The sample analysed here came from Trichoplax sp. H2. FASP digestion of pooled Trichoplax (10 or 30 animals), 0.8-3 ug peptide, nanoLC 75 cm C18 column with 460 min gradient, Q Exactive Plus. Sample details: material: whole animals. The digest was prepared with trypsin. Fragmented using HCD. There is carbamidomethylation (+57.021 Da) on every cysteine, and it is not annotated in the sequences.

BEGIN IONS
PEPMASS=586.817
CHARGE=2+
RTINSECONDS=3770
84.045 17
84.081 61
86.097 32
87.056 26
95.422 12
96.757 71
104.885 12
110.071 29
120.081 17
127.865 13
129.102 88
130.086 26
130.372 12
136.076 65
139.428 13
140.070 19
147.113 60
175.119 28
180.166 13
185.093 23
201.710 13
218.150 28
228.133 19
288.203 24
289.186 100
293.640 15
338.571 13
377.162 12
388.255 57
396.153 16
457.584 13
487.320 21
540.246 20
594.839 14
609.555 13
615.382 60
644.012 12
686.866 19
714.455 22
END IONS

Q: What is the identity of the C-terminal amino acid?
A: Lysine, symbol K.

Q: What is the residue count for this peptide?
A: Its length is 11 residues.

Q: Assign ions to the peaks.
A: imm E-H2O at 84.05 | imm K-NH3 at 84.08 | imm N at 87.06 | y1-H2O at 129.10 | y1-NH3 at 130.09 | y1 at 147.11 | y2 at 218.15 | y3 at 289.19 | y4 at 388.26 | y5 at 487.32 | b5-H2O at 540.25 | y6 at 615.38 | y7 at 714.46

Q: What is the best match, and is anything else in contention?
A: {"ETNNVQVVAAK": "near certain, 99%"}

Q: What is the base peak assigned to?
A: You are looking at y3 at m/z 289.186, which corresponds to the last 3 residues (AAK), charge 1+.

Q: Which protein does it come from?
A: Retinol dehydrogenase 13 (TRIADDRAFT_26230, B3RZ14, Trichoplax adhaerens), residues 84 to 94.